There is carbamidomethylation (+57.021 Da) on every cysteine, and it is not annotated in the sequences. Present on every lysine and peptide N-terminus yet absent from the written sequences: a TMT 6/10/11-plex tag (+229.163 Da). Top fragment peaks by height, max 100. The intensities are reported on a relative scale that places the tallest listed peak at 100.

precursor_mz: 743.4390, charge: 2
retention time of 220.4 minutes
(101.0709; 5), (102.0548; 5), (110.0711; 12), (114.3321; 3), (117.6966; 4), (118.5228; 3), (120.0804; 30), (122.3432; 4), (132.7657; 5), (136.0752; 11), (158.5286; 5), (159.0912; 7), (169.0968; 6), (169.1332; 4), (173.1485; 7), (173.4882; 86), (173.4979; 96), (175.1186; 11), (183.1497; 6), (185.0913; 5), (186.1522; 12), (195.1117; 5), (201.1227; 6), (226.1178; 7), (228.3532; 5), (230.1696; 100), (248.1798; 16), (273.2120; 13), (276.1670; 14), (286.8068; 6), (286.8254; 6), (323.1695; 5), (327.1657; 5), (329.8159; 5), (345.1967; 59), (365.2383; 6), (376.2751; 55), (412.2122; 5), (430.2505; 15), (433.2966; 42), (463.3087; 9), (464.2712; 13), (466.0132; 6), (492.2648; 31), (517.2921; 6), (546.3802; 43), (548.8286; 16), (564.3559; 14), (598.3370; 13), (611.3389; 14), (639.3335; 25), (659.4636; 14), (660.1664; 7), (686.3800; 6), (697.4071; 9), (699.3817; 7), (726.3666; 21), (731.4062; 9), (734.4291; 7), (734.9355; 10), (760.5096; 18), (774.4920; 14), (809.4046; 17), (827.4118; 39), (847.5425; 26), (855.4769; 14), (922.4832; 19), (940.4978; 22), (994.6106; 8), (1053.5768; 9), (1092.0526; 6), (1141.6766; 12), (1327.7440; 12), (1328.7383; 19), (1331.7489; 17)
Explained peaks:
m/z 120.08: imm(F)
m/z 230.17: intact tag
m/z 345.20: b1
m/z 376.28: y1
m/z 433.30: y2
m/z 464.27: a2
m/z 492.26: b2
m/z 546.38: y3
m/z 611.34: a3
m/z 639.33: b3
m/z 659.46: y4
m/z 726.37: b4
m/z 734.43: parent-H2O(2+)
m/z 734.94: parent-H2O(2+) 13C
m/z 760.51: y5
m/z 809.40: b5-H2O
m/z 827.41: b5
m/z 847.54: y6
m/z 922.48: b6-H2O
m/z 940.50: b6
m/z 994.61: y7
m/z 1053.58: b7
m/z 1141.68: y8
Suggested sequence: DFFSTILGK - 0.99
PTMs: only the fixed ones | Theoretical neutral mass: 1484.8645 Da | Precursor error: -0.7 ppm | Cleavages seen: 8 of 8 | Observed mass: 1484.863 Da

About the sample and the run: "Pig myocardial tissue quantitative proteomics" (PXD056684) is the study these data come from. The sample was sourced from Sus scrofa domesticus. Sample details: strain: Large White; material: myocardial tissue. The digestion used trypsin. Data were collected with HCD fragmentation on Orbitrap Fusion.